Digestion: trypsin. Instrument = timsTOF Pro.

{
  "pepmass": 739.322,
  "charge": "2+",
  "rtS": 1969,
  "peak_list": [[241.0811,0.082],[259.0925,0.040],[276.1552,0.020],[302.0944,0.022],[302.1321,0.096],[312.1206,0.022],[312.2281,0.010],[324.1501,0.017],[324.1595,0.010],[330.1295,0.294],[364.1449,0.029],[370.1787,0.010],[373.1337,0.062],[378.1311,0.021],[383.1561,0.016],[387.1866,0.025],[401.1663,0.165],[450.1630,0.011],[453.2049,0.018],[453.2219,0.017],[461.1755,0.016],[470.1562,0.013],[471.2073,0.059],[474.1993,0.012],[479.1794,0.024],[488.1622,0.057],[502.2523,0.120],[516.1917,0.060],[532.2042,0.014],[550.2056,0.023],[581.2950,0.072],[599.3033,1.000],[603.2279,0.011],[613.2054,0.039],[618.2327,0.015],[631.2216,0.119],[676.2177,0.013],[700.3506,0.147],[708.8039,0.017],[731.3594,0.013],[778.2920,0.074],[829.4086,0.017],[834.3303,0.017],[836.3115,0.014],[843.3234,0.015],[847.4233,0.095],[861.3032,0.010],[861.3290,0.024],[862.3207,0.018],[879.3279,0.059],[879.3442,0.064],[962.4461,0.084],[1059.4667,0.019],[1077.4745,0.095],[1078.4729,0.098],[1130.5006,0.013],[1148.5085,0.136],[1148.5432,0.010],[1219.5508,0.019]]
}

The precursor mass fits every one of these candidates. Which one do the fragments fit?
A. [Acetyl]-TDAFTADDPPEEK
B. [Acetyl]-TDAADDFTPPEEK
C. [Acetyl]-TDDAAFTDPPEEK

[Acetyl]-TDAADDFTPPEEK, listed as B. Counting the matched b and y ions gives 8 for A, 16 for B and 8 for C.

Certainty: 99%
Matched peaks:
b2-H2O: 241.0811
b2: 259.0925
y2: 276.1552
a3: 302.1321
b3-H2O: 312.1206
b3: 330.1295
DAAD internal: 373.1337
DDF internal: 378.1311
b4-H2O: 383.1561
y3-H2O: 387.1866
b4: 401.1663
DDFT internal: 479.1794
y4: 502.2523
b5: 516.1917
y5-H2O: 581.2950
y5: 599.3033
a6: 603.2279
b6-H2O: 613.2054
b6: 631.2216
y6: 700.3506
b7: 778.2920
y7-H2O: 829.4086
y7: 847.4233
b8-H2O: 861.3290
b8: 879.3442
y8: 962.4461
y9-H2O: 1059.4667
y9: 1077.4745
y9 isotope: 1078.4729
y10-H2O: 1130.5006
y10: 1148.5085
y11: 1219.5508